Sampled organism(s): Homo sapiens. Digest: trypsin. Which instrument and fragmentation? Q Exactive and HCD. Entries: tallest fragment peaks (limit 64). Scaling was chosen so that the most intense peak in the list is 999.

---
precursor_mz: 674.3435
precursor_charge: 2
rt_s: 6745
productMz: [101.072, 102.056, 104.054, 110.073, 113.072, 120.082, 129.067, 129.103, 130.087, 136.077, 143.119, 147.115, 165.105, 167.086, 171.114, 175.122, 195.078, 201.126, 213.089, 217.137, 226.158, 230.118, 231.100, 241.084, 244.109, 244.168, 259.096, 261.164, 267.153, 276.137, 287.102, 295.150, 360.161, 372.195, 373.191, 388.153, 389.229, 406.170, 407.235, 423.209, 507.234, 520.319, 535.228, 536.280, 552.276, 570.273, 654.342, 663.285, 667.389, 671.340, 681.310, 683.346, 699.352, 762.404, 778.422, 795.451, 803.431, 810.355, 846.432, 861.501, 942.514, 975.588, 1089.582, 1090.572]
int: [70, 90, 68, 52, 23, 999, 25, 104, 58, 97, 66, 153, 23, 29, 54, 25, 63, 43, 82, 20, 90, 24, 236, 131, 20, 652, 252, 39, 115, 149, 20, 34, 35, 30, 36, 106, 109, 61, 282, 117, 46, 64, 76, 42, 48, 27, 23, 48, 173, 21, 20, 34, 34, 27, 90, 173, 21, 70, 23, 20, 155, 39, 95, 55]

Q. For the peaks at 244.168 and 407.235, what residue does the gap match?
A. That is a gap of 163.067, so it matches tyrosine (Y) (residue mass 163.063).

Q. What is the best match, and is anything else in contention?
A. EEFFQFLYPK (prob. 99%)

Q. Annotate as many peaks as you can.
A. immonium F = 120.082, y2 = 244.168, y3 = 407.235, b2 = 259.096, a2 = 231.100, y5 = 667.389, y6 = 795.451, y7 = 942.514, y1 = 147.115, FQ internal = 276.137, b2-H2O = 241.084, FFQ internal = 423.209, FF-CO internal = 267.153, b3-H2O = 388.153, y1-H2O = 129.103, immonium Y = 136.077, y8 = 1089.582, y6-NH3 = 778.422, a1 = 102.056, y2-H2O = 226.158, b4-H2O = 535.228, b6-H2O = 810.355, immonium Q = 101.072, y4 = 520.319, b3 = 406.170, y1-NH3 = 130.087, b5-H2O = 663.285, FL internal = 261.164, FF internal = 295.150

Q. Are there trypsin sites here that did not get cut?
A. No, none.

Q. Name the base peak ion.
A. The annotation at m/z 120.082 is immonium F, which stands for the immonium ion of phenylalanine.

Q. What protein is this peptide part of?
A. ATP synthase peripheral stalk subunit b, mitochondrial (ATP5PB, P24539), residues 61 to 70.

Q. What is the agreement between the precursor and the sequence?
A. Using the theoretical m/z of 674.3346, one obtains an error of +13.2 ppm.